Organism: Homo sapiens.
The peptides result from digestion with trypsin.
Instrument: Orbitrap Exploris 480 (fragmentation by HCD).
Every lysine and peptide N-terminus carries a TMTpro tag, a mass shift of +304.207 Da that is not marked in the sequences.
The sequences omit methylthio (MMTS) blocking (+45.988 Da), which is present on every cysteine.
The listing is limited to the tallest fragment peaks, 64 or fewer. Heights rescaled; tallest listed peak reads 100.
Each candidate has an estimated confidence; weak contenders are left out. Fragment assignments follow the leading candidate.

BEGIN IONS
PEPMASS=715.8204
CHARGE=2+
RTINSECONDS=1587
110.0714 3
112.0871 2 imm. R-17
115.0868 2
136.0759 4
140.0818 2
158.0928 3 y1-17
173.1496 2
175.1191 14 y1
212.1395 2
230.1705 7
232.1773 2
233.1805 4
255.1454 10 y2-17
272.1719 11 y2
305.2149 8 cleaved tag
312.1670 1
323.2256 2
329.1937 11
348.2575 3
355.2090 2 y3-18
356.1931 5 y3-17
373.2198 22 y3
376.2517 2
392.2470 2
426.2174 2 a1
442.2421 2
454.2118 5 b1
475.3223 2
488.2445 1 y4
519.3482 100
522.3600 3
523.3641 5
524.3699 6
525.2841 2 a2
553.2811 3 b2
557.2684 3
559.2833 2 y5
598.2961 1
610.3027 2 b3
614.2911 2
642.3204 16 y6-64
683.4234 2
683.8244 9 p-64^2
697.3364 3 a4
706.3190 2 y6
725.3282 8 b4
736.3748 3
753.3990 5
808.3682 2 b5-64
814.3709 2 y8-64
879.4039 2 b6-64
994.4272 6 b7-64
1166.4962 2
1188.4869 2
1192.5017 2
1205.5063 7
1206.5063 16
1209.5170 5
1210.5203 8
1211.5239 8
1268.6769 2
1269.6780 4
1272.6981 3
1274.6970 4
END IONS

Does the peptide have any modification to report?
Yes, it has oxidation on M5.

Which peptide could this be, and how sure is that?
CVGDM[Oxidation]ADTPR, 99%

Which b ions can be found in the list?
b1, b2, b3 and b4.

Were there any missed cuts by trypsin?
The peptide contains none.

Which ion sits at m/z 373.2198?
The peak at m/z 373.2198 comes from y3, that is, the last 3 residues (TPR), charge 1+.

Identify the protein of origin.
Septin-9 (SEPTIN9, Q9UHD8), residues 248 to 257.